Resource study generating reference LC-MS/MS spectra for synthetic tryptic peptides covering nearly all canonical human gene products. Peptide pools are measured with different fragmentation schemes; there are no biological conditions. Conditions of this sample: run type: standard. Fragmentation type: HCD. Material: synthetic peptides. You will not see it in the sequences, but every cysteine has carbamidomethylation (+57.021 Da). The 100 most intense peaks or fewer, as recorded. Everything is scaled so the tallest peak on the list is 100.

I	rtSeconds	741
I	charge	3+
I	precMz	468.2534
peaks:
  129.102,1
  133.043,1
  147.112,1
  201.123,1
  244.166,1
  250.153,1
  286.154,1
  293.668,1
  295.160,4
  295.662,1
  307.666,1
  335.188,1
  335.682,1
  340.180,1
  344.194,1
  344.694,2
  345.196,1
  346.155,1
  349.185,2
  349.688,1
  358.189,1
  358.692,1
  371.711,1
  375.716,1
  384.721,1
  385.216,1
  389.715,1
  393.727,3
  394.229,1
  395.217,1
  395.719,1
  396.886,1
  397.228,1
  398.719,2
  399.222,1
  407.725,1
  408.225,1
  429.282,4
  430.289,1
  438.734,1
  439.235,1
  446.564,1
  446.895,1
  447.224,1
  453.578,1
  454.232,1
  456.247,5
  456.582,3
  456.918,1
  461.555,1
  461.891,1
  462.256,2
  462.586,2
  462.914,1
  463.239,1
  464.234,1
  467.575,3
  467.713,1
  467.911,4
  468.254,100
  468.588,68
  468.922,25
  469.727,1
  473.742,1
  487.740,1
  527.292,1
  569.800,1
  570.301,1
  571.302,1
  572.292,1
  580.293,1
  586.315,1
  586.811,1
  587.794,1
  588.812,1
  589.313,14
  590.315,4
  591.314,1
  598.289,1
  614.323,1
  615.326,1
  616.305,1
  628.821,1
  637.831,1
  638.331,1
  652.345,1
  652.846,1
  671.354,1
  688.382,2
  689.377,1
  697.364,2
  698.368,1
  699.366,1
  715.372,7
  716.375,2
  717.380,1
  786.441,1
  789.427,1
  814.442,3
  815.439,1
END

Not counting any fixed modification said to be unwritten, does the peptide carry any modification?
No reportable modification.

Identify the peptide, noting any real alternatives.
{"VDRGVSTVCGKPK": "99%"}

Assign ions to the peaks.
y_1 = 147.112; y_2 = 244.166; y_4 = 429.282; y_5 = 589.313; y_5++ = 295.160; y_6 = 688.382; y_6++ = 344.694; y_7 = 789.427; y_7++ = 395.217; y_8++ = 438.734; y_11+++ = 396.886; y_12++ = 652.345; b_5 = 527.292; b_6 = 614.323; b_6++ = 307.666; b_7 = 715.372; b_7++ = 358.189; b_8 = 814.442; b_8++ = 407.725; b_9++ = 487.740; b_11++ = 580.293; b_12++ = 628.821; y_1-H2O = 129.102; y_5-NH3 = 572.292; y_6-NH3 = 671.354; y_11-NH3++ = 586.315; b_7-H2O = 697.364; b_7-H2O++ = 349.185; b_8-H2O++ = 398.719; a_8 = 786.441; prec+++ = 468.254; internal-TV = 201.123; internal-CGK = 346.155; Imm-C(cam) = 133.043; y_5++ iso1 = 295.662; y_6++ iso1 = 345.196; b_7-H2O++ iso1 = 349.688; b_7++ iso1 = 358.692; y_7++ iso1 = 395.719; b_8-H2O++ iso1 = 399.222; b_8++ iso1 = 408.225; y_4 iso1 = 430.289; y_8++ iso1 = 439.235; prec+++ iso1 = 468.588; prec+++ iso2 = 468.922; y_11-NH3++ iso1 = 586.811; y_5 iso1 = 590.315; y_5 iso2 = 591.314; b_6 iso1 = 615.326; b_7-H2O iso1 = 698.368; b_7-H2O iso2 = 699.366; b_7 iso1 = 716.375; b_7 iso2 = 717.380; b_8 iso1 = 815.439